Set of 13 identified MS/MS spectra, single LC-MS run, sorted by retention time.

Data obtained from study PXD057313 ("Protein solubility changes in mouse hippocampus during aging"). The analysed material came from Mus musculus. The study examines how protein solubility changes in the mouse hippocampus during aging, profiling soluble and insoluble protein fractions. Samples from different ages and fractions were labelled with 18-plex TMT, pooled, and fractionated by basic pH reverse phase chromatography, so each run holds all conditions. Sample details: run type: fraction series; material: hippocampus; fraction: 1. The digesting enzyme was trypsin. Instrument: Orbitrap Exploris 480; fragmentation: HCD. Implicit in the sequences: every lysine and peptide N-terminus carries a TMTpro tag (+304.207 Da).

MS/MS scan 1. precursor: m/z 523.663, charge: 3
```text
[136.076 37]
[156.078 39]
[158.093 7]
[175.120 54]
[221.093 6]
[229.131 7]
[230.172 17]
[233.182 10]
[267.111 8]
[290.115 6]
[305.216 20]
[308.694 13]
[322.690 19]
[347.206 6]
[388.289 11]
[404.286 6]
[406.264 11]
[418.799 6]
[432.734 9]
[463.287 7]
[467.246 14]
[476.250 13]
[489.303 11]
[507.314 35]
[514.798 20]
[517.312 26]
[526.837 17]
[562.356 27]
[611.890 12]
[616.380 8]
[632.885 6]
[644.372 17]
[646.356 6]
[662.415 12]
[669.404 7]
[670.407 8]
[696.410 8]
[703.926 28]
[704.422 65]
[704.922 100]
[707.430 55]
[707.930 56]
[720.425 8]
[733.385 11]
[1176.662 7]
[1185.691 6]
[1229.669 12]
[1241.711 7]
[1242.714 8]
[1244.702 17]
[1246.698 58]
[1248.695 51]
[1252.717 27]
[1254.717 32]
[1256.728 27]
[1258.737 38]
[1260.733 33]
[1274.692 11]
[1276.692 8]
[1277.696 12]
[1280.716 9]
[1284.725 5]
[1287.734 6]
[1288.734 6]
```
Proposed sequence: VKSEAVTAR, probability 0.99
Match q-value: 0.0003 | From protein: C-Jun-amino-terminal kinase-interacting protein 3 (Mapk8ip3, Q9ESN9) | Organism: Mus musculus | Observed mass: 1567.967 Da
Fragment annotation: 175.120 y1 | 562.356 b5(2+) | 517.312 y5 | 305.216 intact tag | 526.837 b4(2+) | 662.415 b7(2+) | 611.890 b6(2+) | 733.385 y7 | 229.131 y2-NH3 | 158.093 y1-NH3 | 404.286 b1 | 646.356 y6 | 347.206 y3 | 418.799 b2(2+)

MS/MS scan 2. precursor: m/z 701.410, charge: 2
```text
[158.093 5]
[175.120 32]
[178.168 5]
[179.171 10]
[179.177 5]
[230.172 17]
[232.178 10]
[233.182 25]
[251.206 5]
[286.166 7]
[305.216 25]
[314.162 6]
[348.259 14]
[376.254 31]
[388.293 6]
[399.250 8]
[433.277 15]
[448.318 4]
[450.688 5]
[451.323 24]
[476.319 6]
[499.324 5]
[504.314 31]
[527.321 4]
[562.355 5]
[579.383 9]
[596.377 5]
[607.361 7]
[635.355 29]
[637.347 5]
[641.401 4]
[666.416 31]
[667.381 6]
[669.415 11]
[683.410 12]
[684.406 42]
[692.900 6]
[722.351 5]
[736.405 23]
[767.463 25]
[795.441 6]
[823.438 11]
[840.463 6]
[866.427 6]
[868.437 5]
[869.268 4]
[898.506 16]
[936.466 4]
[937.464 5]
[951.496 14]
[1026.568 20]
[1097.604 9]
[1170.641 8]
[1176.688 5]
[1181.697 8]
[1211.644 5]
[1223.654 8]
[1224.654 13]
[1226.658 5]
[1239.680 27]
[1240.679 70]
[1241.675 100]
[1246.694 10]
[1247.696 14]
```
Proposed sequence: AGAMTSQK, probability 0.99
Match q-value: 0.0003 | Observed mass: 1400.805 Da
Fragment annotation: 504.314 b3 | 666.416 y3 | 376.254 b1 | 635.355 b4 | 767.463 y4 | 305.216 intact tag | 451.323 y1 | 736.405 b5 | 1026.568 y7 | 898.506 y5 | 433.277 b2 | 348.259 a1 | 951.496 b7 | 823.438 b6 | 579.383 y2 | 607.361 a4 | 476.319 a3 | 692.900 prec-NH3(2+) | 795.441 a6 | 562.355 y2-NH3

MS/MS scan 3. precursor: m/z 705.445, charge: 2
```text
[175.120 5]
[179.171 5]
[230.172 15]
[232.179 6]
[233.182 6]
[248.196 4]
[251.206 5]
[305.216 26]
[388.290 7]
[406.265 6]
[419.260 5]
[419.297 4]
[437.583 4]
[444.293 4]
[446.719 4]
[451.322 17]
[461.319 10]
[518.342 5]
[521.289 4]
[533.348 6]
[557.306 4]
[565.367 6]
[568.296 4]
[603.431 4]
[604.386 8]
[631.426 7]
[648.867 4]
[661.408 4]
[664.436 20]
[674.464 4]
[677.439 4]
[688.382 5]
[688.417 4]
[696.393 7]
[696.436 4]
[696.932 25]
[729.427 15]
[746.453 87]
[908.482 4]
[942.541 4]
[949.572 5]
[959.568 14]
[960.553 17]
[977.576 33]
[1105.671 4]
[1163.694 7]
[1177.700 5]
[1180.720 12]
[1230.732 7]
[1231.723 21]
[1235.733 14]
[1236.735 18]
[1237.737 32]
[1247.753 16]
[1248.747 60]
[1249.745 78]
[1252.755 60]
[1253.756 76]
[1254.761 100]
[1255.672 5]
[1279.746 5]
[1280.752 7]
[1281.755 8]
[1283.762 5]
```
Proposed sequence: RGLDVNK, probability 0.98
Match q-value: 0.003 | From protein: Coronin-1C (Coro1c, Q9WUM4) | Organism: Mus musculus | Observed mass: 1408.875 Da
Fragment annotation: 746.453 b4 | 305.216 intact tag | 696.932 prec-NH3(2+) | 664.436 y3 | 451.322 y1 | 729.427 b4-NH3 | 959.568 b6 | 461.319 b1 | 631.426 b3 | 565.367 y2 | 518.342 b2 | 949.572 y6 | 942.541 b6-NH3 | 696.436 prec-H2O(2+) | 603.431 a3

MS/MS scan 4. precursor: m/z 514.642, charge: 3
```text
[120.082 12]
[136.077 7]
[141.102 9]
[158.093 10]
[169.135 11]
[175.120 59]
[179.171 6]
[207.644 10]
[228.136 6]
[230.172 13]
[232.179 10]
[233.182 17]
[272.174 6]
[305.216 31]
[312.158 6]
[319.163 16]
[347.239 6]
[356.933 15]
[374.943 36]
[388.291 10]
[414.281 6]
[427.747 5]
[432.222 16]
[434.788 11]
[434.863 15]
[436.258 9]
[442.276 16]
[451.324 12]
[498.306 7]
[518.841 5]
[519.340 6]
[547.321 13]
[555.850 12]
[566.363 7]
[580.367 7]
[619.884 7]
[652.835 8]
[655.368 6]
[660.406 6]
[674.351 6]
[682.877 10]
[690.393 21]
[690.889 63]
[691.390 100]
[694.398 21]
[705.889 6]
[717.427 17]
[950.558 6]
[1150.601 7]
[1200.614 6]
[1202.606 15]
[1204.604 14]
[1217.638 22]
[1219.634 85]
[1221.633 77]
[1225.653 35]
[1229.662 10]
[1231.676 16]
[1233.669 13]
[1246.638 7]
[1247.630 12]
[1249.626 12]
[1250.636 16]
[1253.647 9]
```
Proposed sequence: MKLEQER, probability 0.90
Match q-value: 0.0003 | From protein: Arginine and glutamate-rich protein 1 (Arglu1, Q3UL36) | Organism: Mus musculus | Observed mass: 1540.904 Da
Fragment annotation: 175.120 y1 | 305.216 intact tag | 432.222 y3 | 555.850 b4(2+) | 434.788 b2(2+) | 158.093 y1-NH3 | 436.258 b1 | 619.884 b5(2+) | 674.351 y5

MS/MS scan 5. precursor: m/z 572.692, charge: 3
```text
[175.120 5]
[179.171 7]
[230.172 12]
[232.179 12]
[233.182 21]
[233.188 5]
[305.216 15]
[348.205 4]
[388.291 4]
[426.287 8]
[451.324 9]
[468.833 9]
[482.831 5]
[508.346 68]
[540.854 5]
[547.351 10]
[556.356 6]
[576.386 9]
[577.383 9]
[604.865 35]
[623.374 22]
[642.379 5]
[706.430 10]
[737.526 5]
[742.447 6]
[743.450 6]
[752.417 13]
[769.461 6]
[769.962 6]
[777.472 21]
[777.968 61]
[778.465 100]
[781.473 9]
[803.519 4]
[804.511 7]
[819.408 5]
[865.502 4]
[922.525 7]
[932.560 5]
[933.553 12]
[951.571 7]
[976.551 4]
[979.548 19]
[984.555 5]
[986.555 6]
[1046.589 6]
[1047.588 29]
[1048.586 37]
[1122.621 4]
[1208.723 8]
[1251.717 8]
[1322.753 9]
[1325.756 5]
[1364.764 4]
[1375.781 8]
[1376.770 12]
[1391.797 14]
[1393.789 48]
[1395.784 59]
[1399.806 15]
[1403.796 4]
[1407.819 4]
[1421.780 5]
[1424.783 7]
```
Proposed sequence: KGGLEDGK, probability 0.99
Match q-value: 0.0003 | From protein: Disks large-associated protein 4 (Dlgap4, B1AZP2) | Organism: Mus musculus | Observed mass: 1715.054 Da
Fragment annotation: 508.346 y2 | 604.865 b6(2+) | 623.374 y3 | 979.548 y7 | 305.216 intact tag | 752.417 y4 | 547.351 b5(2+) | 451.324 y1 | 1208.723 b6 | 426.287 b3(2+) | 922.525 y6 | 482.831 b4(2+) | 737.526 b1 | 865.502 y5

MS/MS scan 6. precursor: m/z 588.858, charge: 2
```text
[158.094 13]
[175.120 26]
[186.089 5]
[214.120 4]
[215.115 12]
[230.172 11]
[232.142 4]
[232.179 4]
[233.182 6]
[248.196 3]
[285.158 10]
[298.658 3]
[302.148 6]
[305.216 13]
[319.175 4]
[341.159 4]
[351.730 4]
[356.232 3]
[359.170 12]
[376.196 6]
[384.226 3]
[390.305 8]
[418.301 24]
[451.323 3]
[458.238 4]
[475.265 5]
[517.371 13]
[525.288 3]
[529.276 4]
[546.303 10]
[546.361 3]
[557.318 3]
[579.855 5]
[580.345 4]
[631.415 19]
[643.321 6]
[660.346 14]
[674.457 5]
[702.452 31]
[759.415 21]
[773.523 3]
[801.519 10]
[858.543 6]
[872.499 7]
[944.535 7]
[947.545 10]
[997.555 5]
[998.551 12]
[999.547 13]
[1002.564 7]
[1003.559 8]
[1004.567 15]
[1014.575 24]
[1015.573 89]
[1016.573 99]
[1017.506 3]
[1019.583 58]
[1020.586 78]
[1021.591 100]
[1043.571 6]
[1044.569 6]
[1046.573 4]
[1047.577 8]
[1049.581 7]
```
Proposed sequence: LVNAVGSGR, probability 0.99
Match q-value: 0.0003 | From protein: Secretogranin-2 (Scg2, Q03517) | Organism: Mus musculus | Observed mass: 1175.701 Da
Fragment annotation: 702.452 b4 | 175.120 y1 | 418.301 b1 | 759.415 y8 | 631.415 b3 | 660.346 y7 | 305.216 intact tag | 517.371 b2 | 158.094 y1-NH3 | 359.170 y4-NH3 | 215.115 y2-NH3 | 285.158 internal-VNA | 546.303 y6 | 801.519 b5 | 390.305 a1 | 643.321 y7-NH3 | 302.148 y3-NH3 | 376.196 y4 | 858.543 b6 | 475.265 y5 | 674.457 a4 | 579.855 prec-H2O(2+) | 580.345 prec-NH3(2+) | 458.238 y5-NH3 | 319.175 y3 | 529.276 y6-NH3 | 232.142 y2 | 773.523 a5 | 384.226 internal-VNAV

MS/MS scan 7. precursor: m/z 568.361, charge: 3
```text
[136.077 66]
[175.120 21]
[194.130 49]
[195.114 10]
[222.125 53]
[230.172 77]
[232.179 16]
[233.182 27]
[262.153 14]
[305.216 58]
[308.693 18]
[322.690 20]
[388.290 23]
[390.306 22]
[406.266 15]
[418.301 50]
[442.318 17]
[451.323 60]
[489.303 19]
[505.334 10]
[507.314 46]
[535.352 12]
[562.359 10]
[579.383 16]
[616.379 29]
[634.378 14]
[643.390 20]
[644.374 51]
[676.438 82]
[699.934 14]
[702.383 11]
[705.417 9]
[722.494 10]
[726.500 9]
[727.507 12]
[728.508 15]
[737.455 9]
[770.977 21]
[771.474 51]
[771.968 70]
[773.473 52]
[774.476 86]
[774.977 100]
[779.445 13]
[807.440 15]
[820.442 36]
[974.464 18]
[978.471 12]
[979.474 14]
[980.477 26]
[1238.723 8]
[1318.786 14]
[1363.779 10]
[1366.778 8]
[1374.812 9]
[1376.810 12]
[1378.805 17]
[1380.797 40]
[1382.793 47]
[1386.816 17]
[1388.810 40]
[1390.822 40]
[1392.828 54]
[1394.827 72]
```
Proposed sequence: LSEADKK, probability 0.90
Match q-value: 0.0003 | Observed mass: 1702.061 Da
Fragment annotation: 451.323 y1 | 305.216 intact tag | 418.301 b1 | 820.442 b5 | 390.306 a1 | 643.390 y6(2+) | 442.318 y2(2+) | 634.378 b3 | 535.352 y4(2+) | 505.334 b2 | 562.359 prec-H2O(3+) | 705.417 b4

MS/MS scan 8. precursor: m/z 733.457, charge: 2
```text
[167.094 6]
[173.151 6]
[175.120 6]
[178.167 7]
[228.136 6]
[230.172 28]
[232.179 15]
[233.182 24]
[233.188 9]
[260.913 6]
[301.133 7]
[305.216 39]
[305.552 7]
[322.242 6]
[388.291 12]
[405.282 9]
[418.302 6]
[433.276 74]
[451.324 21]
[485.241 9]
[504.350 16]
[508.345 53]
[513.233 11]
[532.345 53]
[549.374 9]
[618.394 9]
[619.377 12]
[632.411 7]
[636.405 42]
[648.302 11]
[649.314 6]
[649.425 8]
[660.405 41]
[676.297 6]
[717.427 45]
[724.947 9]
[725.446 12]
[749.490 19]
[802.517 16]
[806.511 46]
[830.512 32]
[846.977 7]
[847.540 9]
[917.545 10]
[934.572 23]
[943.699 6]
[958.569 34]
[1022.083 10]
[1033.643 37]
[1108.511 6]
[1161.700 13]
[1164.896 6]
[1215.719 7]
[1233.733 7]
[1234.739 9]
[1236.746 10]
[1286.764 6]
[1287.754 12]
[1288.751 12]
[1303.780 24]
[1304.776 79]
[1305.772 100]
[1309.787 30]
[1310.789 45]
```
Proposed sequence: QVQGLQGK, probability 0.99
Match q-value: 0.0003 | Observed mass: 1464.899 Da
Fragment annotation: 433.276 b1 | 508.345 y2 | 532.345 b2 | 806.511 y5 | 717.427 b4 | 636.405 y3 | 660.405 b3 | 305.216 intact tag | 1033.643 y7 | 958.569 b6 | 830.512 b5 | 934.572 y6 | 451.324 y1 | 749.490 y4 | 802.517 a5 | 504.350 a2 | 619.377 y3-NH3 | 725.446 prec-NH3(2+)+i | 917.545 y6-NH3 | 724.947 prec-NH3(2+) | 405.282 a1 | 618.394 y3-H2O | 632.411 a3 | 228.136 internal-VQ

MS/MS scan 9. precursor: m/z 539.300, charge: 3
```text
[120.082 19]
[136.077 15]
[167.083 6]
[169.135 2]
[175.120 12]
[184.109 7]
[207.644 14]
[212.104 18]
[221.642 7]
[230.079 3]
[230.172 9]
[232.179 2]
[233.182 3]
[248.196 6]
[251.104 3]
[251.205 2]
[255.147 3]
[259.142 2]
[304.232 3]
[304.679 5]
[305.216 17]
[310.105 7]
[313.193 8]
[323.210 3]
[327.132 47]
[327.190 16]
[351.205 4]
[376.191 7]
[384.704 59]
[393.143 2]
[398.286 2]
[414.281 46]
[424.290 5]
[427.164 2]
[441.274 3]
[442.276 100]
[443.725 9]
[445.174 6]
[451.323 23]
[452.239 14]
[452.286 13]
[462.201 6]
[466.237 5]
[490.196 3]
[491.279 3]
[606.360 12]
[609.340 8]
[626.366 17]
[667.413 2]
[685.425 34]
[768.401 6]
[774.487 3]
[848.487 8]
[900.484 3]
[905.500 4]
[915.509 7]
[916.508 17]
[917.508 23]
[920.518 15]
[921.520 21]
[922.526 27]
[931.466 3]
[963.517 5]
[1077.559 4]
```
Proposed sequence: HPNDYFSK, probability 0.99
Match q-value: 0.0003 | From protein: [Pyruvate dehydrogenase [acetyl-transferring]]-phosphatase 1, mitochondrial (Pdp1, Q3UV70) | Organism: Mus musculus | Observed mass: 1614.878 Da
Fragment annotation: 442.276 b1 | 384.704 b4(2+) | 327.132 internal-PND | 414.281 a1 | 685.425 y3 | 451.323 y1 | 120.082 immonium F | 212.104 internal-PN | 305.216 intact tag | 327.190 b3(2+) | 136.077 immonium Y | 848.487 y4 | 376.191 b4-NH3(2+) | 184.109 internal-PN-CO | 221.642 b1(2+) | 768.401 b4 | 963.517 y5 | 466.237 b5(2+) | 1077.559 y6 | 490.196 internal-PNDY | 230.079 internal-ND | 931.466 b5 | 667.413 y3-H2O | 393.143 internal-NDY

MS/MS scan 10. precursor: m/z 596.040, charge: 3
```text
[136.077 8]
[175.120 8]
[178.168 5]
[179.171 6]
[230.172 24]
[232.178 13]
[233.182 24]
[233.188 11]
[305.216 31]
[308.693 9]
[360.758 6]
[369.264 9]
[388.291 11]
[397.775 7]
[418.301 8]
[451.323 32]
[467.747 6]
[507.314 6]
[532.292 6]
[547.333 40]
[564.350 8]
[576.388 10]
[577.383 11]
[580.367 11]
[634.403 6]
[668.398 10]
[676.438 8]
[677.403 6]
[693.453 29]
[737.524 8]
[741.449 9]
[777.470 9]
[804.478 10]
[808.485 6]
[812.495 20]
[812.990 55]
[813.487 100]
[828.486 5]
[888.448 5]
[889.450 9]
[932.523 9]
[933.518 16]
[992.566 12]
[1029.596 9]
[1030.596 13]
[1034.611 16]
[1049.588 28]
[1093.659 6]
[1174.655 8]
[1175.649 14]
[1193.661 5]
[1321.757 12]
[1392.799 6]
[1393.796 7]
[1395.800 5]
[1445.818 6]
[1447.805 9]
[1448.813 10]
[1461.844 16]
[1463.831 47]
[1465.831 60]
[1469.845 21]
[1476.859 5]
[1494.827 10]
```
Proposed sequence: KGPSDLEK, probability 0.99
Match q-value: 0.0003 | From protein: Probable RNA-binding protein 19 (Rbm19, Q8R3C6) | Organism: Mus musculus | Observed mass: 1785.098 Da
Fragment annotation: 547.333 b5(2+) | 451.323 y1 | 305.216 intact tag | 693.453 y3 | 1049.588 y7 | 992.566 y6 | 580.367 y2 | 668.398 b7(2+) | 369.264 b1(2+) | 737.524 b1 | 397.775 b2(2+) | 1093.659 b5 | 808.485 y4

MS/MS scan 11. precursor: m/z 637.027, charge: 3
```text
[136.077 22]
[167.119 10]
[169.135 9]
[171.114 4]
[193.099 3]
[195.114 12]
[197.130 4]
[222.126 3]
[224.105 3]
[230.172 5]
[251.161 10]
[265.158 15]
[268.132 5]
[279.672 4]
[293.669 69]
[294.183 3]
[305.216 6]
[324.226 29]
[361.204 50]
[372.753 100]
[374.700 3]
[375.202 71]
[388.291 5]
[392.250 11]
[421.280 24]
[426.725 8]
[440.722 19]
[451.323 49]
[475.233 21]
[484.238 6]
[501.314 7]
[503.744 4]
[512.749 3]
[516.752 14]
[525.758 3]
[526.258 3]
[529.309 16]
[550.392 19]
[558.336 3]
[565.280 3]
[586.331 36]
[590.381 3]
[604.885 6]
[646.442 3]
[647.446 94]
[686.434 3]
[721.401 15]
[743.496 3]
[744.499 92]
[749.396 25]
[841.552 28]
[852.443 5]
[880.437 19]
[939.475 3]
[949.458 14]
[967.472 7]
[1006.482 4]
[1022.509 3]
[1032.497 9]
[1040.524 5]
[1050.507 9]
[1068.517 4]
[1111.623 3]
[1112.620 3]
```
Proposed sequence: SHGYMSTPPPVK, probability 0.99
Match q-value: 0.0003 | From protein: Protein FAM210A (Fam210a, Q8BGY7) | Organism: Mus musculus | Observed mass: 1908.059 Da
Fragment annotation: 372.753 y4(2+) | 647.446 y3 | 744.499 y4 | 375.202 b4(2+) | 293.669 b3(2+) | 451.323 y1 | 586.331 b3 | 324.226 y3(2+) | 841.552 y5 | 749.396 b4 | 421.280 y5(2+) | 136.077 immonium Y | 475.233 b6-H2O(2+) | 550.392 y2 | 440.722 b5(2+) | 880.437 b5 | 529.309 b2 | 265.158 b2(2+) | 721.401 a4 | 949.458 b6-H2O | 195.114 internal-PP | 392.250 b1 | 167.119 internal-PP-CO | 1050.507 b7-H2O | 169.135 internal-PV-CO | 967.472 b6 | 501.314 a2 | 305.216 intact tag | 484.238 b6(2+) | 1040.524 a7 | 852.443 a5 | 197.130 internal-PV | 1068.517 b7 | 526.258 b7-H2O(2+)+i | 294.183 internal-PPV | 525.758 b7-H2O(2+) | 939.475 a6 | 558.336 a3

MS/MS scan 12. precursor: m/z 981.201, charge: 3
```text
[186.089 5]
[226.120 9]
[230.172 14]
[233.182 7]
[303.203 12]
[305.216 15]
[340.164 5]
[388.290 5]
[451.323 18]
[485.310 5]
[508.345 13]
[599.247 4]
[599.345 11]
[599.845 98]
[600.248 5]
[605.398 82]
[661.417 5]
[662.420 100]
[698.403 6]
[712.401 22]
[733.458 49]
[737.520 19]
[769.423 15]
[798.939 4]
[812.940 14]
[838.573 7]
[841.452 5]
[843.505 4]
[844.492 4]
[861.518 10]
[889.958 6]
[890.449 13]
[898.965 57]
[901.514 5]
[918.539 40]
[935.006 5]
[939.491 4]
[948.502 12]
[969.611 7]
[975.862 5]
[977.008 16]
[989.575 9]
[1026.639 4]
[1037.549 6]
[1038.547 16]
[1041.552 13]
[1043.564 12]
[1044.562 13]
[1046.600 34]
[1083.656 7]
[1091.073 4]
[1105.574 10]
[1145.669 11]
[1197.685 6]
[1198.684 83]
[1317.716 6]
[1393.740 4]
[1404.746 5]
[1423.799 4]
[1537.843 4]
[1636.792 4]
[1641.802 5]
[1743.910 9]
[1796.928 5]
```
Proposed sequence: KTMGGDPQNSGDVGAGQAGPGK, probability 0.99
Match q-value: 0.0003 | From protein: Capping protein inhibiting regulator of actin like (Cracdl, E9Q3M9) | Organism: Mus musculus | Observed mass: 2940.581 Da
Fragment annotation: 662.420 y4 | 599.845 b6(2+) | 1198.684 b6 | 605.398 y3 | 898.965 b12(2+) | 733.458 y5 | 918.539 y7 | 1046.600 y9 | 712.401 b8(2+) | 737.520 b1 | 451.323 y1 | 977.008 b14(2+) | 769.423 b9(2+) | 305.216 intact tag | 812.940 b10(2+) | 890.449 b12-NH3(2+) | 508.345 y2 | 948.502 b13(2+) | 303.203 y3(2+) | 1145.669 y10 | 861.518 y6 | 1743.910 y16 | 989.575 y8 | 226.120 internal-PQ | 838.573 b2 | 1083.656 b5 | 969.611 b3 | 1317.716 y12 | 889.958 b12-H2O(2+) | 340.164 internal-PQN | 901.514 y7-NH3 | 1404.746 y13 | 1796.928 b12 | 186.089 internal-GQ | 841.452 b11(2+) | 485.310 b3(2+) | 844.492 y6-NH3 | 1537.843 b9 | 1026.639 b4 | 939.491 b13-H2O(2+) | 599.247 internal-PQNSGD | 1423.799 b8

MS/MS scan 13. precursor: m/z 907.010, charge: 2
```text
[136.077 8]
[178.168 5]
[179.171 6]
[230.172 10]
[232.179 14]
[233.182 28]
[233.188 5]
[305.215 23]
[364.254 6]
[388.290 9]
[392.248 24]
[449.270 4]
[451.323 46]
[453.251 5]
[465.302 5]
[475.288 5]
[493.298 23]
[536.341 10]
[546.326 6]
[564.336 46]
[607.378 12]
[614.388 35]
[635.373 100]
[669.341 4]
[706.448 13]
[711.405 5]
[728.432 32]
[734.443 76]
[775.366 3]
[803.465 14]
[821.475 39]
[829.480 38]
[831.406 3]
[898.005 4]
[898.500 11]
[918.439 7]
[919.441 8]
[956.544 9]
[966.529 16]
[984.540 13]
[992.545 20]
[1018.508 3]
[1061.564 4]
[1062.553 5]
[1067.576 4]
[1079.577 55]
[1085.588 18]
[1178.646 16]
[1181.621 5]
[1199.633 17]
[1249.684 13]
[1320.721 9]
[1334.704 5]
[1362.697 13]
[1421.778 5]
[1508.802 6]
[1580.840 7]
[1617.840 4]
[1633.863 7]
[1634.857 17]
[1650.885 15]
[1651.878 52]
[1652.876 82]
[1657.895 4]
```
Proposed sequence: STAAVSYTNYK, probability 0.99
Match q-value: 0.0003 | From protein: Disks large-associated protein 2 (Dlgap2, Q8BJ42) | Organism: Mus musculus | Observed mass: 1812.005 Da
Fragment annotation: 635.373 b4 | 734.443 b5 | 1079.577 y6 | 451.323 y1 | 564.336 b3 | 821.475 b6 | 829.480 y4 | 614.388 y2 | 728.432 y3 | 392.248 b1 | 493.298 b2 | 305.215 intact tag | 992.545 y5 | 1085.588 b8 | 1199.633 b9 | 1178.646 y7 | 966.529 b7-H2O | 803.465 b6-H2O | 1249.684 y8 | 1362.697 b10 | 984.540 b7 | 706.448 a5 | 607.378 a4 | 898.500 prec-NH3(2+) | 536.341 a3 | 956.544 a7 | 1320.721 y9 | 136.077 immonium Y | 546.326 b3-H2O | 364.254 a1 | 1062.553 y6-NH3 | 711.405 y3-NH3 | 1421.778 y10 | 1334.704 a10 | 1181.621 b9-H2O | 475.288 b2-H2O | 465.302 a2 | 898.005 prec-H2O(2+) | 1067.576 b8-H2O | 1061.564 y6-H2O